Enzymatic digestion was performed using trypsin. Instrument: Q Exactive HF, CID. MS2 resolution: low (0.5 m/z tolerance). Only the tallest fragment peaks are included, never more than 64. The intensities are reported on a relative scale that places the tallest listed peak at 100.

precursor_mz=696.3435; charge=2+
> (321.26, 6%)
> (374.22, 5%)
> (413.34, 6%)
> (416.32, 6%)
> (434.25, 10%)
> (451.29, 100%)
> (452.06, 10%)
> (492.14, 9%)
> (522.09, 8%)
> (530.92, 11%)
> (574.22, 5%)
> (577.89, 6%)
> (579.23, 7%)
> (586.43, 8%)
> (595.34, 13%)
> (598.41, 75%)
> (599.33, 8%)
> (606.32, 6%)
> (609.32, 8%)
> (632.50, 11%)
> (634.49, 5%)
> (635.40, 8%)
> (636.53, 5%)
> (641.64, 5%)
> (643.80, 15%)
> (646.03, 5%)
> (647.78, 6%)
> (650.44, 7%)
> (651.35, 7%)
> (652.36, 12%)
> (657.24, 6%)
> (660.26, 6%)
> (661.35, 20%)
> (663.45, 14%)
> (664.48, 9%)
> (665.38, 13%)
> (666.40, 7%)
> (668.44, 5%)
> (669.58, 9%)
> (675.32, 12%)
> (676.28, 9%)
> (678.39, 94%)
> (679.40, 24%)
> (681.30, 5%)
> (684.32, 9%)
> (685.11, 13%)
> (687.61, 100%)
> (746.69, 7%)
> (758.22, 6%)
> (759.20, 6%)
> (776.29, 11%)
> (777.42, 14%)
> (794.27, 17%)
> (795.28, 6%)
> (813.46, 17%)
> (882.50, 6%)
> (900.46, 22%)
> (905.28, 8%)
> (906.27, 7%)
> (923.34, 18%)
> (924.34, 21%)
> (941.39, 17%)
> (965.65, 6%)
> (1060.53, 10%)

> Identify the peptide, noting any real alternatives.
TTEC(+57.02)SNTFK(+304.21)
Confidence: 99%
Other possibilities: none

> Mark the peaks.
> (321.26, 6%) [unassigned]
> (374.22, 5%) [unassigned]
> (413.34, 6%) [unassigned]
> (416.32, 6%) [unassigned]
> (434.25, 10%) [y1-NH3]
> (451.29, 100%) [y1]
> (452.06, 10%) [unassigned]
> (492.14, 9%) [b4]
> (522.09, 8%) [unassigned]
> (530.92, 11%) [y6 2+]
> (574.22, 5%) [unassigned]
> (577.89, 6%) [unassigned]
> (579.23, 7%) [b5]
> (586.43, 8%) [unassigned]
> (595.34, 13%) [y7 2+]
> (598.41, 75%) [y2]
> (599.33, 8%) [y2 iso1]
> (606.32, 6%) [unassigned]
> (609.32, 8%) [unassigned]
> (632.50, 11%) [unassigned]
> (634.49, 5%) [unassigned]
> (635.40, 8%) [unassigned]
> (636.53, 5%) [unassigned]
> (641.64, 5%) [unassigned]
> (643.80, 15%) [unassigned]
> (646.03, 5%) [unassigned]
> (647.78, 6%) [unassigned]
> (650.44, 7%) [unassigned]
> (651.35, 7%) [unassigned]
> (652.36, 12%) [unassigned]
> (657.24, 6%) [unassigned]
> (660.26, 6%) [unassigned]
> (661.35, 20%) [unassigned]
> (663.45, 14%) [unassigned]
> (664.48, 9%) [unassigned]
> (665.38, 13%) [unassigned]
> (666.40, 7%) [unassigned]
> (668.44, 5%) [unassigned]
> (669.58, 9%) [unassigned]
> (675.32, 12%) [b6-H2O]
> (676.28, 9%) [unassigned]
> (678.39, 94%) [unassigned]
> (679.40, 24%) [unassigned]
> (681.30, 5%) [unassigned]
> (684.32, 9%) [unassigned]
> (685.11, 13%) [unassigned]
> (687.61, 100%) [precursor-H2O 2+]
> (746.69, 7%) [unassigned]
> (758.22, 6%) [unassigned]
> (759.20, 6%) [unassigned]
> (776.29, 11%) [b7-H2O]
> (777.42, 14%) [unassigned]
> (794.27, 17%) [b7]
> (795.28, 6%) [b7 iso1]
> (813.46, 17%) [y4]
> (882.50, 6%) [y5-H2O]
> (900.46, 22%) [y5]
> (905.28, 8%) [unassigned]
> (906.27, 7%) [unassigned]
> (923.34, 18%) [b8-H2O]
> (924.34, 21%) [b8-NH3]
> (941.39, 17%) [b8]
> (965.65, 6%) [unassigned]
> (1060.53, 10%) [y6]

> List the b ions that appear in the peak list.
b4, b5, b7 and b8.